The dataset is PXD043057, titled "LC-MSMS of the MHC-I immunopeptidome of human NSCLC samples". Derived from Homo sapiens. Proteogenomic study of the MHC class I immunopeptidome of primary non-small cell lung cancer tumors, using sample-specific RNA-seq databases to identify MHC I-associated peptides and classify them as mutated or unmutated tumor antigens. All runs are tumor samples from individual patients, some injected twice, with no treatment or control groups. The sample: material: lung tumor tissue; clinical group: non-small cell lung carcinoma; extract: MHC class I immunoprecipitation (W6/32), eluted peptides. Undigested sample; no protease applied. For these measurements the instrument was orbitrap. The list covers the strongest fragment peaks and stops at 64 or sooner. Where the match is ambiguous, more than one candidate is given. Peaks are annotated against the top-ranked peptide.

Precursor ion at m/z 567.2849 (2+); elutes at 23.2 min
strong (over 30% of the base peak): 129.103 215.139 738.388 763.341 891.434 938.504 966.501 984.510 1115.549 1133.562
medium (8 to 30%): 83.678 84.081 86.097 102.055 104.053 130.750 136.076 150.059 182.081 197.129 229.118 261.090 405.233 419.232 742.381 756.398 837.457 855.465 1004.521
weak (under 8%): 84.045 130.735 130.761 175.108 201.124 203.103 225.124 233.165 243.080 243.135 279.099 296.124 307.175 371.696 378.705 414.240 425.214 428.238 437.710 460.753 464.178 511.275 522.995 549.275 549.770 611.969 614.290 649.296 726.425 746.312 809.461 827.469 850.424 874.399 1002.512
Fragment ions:
150.059,y1
279.099,y2
649.296,y5
763.341,y6
891.434,y7
1004.521,y8
243.135,b2
756.398,b6
378.705,b6^2
855.465,b7
428.238,b7^2
984.510,b8
261.090,y2-H2O
746.312,y6-NH3
874.399,y7-NH3
437.710,y7-NH3^2
225.124,b2-H2O
738.388,b6-H2O
837.457,b7-H2O
419.232,b7-H2O^2
966.501,b8-H2O
102.055,a1
215.139,a2
827.469,a7
1133.562,precursor
201.124,int. VE-CO
229.118,int. VE
84.045,imm(E-H2O)
84.081,imm(K-NH3)
86.097,imm(L/I)
104.053,imm(M)
Candidates, best first:
* ELKNRDVEM	0.99
Elemental formula: C46H80N14O17S
Calculated monoisotopic mass: 1132.5547 Da
Matched intensity: 61%
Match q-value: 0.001